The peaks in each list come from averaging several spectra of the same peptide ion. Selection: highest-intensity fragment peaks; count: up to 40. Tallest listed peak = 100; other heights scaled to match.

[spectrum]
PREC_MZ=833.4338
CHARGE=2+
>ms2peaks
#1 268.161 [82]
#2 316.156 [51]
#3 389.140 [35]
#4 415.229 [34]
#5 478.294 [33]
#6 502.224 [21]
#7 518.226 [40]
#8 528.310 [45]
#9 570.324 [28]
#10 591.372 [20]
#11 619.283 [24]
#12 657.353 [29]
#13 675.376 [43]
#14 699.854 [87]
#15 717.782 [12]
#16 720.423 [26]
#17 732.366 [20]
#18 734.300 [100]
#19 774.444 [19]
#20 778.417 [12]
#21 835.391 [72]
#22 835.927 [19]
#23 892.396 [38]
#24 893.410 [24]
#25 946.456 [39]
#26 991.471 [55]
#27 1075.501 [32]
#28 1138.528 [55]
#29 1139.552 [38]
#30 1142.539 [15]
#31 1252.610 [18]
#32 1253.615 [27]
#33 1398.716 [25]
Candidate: PFAVLFVC[Carbamidomethyl]LGNIC[Carbamidomethyl]R
Conf.: 0.99
Chemical formula: C76H120N20O18S2
Monoisotopic mass: 1664.8531 Da
Bond coverage: 7 of 13
Order taken from the database: P1-A3, G10-R14
Assigned peaks:
ion	m/z
y9	1138.53
y8	991.47
b3	316.16
b5	528.31
b6	675.38
y7	892.40
b4	415.23
b6-18	657.35
y7 iso1	893.41
y5	619.28
y6	732.37
b7	774.44

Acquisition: The analysed material came from Zea mays. How were the ions fragmented? By CID.